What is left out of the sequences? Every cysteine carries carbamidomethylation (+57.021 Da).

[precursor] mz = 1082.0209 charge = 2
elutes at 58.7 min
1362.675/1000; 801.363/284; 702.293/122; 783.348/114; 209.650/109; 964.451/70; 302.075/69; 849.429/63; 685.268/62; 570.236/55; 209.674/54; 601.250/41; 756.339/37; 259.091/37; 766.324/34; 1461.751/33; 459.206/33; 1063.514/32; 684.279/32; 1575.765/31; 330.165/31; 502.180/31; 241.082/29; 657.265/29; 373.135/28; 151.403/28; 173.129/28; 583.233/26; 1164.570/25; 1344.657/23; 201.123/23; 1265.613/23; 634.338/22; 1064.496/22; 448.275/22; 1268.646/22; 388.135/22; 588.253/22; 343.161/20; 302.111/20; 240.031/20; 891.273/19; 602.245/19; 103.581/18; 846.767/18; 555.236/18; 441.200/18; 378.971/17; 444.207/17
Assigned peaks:
mz,ion
1362.68,y14
801.36,b7
702.29,b6
783.35,b7-18
964.45,y10
849.43,y9
685.27,b6-17
570.24,b5-18
259.09,internal EE
1461.75,y15
459.21,b4
1063.51,y11
684.28,b6-18
1575.77,y16
330.17,b3
502.18,internal EEEN
241.08,internal EE-18
373.14,internal EEN
173.13,a2
1164.57,y12
1344.66,y14-18
201.12,b2
1265.61,y13
634.34,y6
448.28,y4
388.14,internal EEE
588.25,b5
343.16,internal ENV
441.20,b4-18
Peptide call: SIEEENVPTTVDSGAADTTVK
Reliability: 99%
Other contenders: none in contention
Modifications: none | Molecular formula: C89H147N23O39 | Intensity explained: 79% | Stretches of unproven order: S1-I2, S13-A15, A16-D17, T18-K21

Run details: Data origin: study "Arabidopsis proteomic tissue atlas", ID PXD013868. organism=Arabidopsis thaliana. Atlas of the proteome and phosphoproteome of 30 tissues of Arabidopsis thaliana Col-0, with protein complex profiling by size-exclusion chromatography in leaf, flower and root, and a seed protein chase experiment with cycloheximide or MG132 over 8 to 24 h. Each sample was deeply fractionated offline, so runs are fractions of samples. Recorded for this sample: strain: Columbia-0; genotype: wild type. The enzyme used for digestion was trypsin. Run on Q Exactive HF, fragmented with HCD.